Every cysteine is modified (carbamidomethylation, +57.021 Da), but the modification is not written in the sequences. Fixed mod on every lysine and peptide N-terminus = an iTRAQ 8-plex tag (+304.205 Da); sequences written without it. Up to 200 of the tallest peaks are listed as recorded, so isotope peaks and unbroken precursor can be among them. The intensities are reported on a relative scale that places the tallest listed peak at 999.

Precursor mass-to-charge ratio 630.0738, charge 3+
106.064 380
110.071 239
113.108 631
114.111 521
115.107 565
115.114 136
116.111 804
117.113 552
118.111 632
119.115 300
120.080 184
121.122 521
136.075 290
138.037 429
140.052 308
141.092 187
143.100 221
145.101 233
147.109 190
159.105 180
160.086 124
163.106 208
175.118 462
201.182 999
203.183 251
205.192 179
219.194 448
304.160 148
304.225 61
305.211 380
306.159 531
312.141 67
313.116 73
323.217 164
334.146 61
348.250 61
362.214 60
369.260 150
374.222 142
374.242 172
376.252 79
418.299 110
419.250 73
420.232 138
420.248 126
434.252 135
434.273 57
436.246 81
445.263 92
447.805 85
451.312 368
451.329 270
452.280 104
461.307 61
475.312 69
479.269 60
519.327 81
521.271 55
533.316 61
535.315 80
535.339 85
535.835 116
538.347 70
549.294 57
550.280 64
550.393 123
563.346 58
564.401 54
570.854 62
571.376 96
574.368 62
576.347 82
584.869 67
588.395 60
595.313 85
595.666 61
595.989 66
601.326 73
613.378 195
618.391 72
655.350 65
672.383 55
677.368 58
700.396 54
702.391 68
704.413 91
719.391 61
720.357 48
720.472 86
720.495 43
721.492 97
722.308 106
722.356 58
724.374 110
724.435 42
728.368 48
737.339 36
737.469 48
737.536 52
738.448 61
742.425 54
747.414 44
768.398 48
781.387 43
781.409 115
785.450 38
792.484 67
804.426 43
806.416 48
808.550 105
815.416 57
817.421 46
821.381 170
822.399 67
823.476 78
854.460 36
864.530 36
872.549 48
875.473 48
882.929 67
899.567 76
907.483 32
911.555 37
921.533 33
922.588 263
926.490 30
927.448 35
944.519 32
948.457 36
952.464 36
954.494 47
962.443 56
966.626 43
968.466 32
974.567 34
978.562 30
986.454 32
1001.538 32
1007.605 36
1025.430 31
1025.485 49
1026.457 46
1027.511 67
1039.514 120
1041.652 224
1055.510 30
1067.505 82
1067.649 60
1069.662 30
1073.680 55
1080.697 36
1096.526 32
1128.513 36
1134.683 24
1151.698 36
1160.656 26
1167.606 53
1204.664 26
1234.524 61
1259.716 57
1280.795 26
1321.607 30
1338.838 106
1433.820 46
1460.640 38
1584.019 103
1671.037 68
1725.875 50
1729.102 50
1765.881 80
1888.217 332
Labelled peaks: 451.312 is y1 +K; 550.393 is y2 +V; 720.495 is y4 +GL; 966.626 is y6 +FV; 1151.698 is y8 +AN; 576.347 is y8²⁺; 369.260 is b1²⁺ +K; 808.550 is b2 +A; 922.588 is b3 +N; 1069.662 is b4 +F; 535.339 is b4²⁺; 584.869 is b5²⁺ +V; 613.378 is b6²⁺ +G; 1338.838 is b7 +L; 475.312 is y6-NH3²⁺; 1134.683 is y8-NH3; 1888.217 is precursor; 305.211 is intact tag; 113.108 is tag reporter; 114.111 is tag reporter; 115.107 is tag reporter; 115.114 is tag reporter; 116.111 is tag reporter; 117.113 is tag reporter; 118.111 is tag reporter; 119.115 is tag reporter; 121.122 is tag reporter
Interpretation: KANFVGLVK [highly likely, 90%]
Elemental formula: C67[13C]21H150N21[15N]3O20
Calculated monoisotopic mass: 1887.2074 Da
Precursor error: -4.1 ppm
Matched intensity: 33%
Measured neutral mass: 1887.200 Da

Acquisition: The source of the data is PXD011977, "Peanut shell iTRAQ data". The analysed material came from Arachis hypogaea. Recorded for this sample: run type: fraction series; material: shell; extract: high-pH reversed-phase peptide fraction; itraq channels: mixed treatment conditions. Digestion protease: trypsin. Instrument | TripleTOF 5600.